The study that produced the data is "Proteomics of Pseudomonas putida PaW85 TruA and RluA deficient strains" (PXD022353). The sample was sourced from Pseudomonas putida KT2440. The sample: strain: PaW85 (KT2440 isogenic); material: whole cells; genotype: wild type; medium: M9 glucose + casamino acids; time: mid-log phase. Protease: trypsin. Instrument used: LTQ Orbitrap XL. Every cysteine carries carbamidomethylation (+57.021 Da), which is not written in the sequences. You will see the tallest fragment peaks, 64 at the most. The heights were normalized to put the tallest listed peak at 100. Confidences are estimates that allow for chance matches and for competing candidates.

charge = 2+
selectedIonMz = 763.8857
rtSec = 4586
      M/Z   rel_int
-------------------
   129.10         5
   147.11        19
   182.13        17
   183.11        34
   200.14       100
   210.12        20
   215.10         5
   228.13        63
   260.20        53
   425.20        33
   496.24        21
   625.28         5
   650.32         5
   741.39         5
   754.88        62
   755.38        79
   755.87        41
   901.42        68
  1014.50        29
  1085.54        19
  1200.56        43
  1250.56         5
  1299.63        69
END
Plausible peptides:
1) QVVDAICTHQDIK | 99%
Mods: only the fixed ones; Precursor mass error: +0.6 ppm; Share of listed intensity explained: 88%; Bond coverage: 8 of 12; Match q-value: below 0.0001; From protein: methylmalonate-semialdehyde dehydrogenase (CoA acylating) (mmsA-II, Q88E01); Protein positions: 218-230; Order not shown by the fragments: Q1-V2, T8-D11
Peak assignments: y1 (147.11), y2 (260.20), y6 (741.39), y7 (901.42), y8 (1014.50), y9 (1085.54), y10 (1200.56), y11 (1299.63), y11(2+) (650.32), b2 (228.13), y1-H2O (129.10), b2-H2O (210.12), b4-NH3 (425.20), b5-NH3 (496.24), b11-H2O(2+) (625.28), a2 (200.14), precursor-H2O(2+) (754.88), internal VD (215.10), precursor-H2O(2+) iso1 (755.38)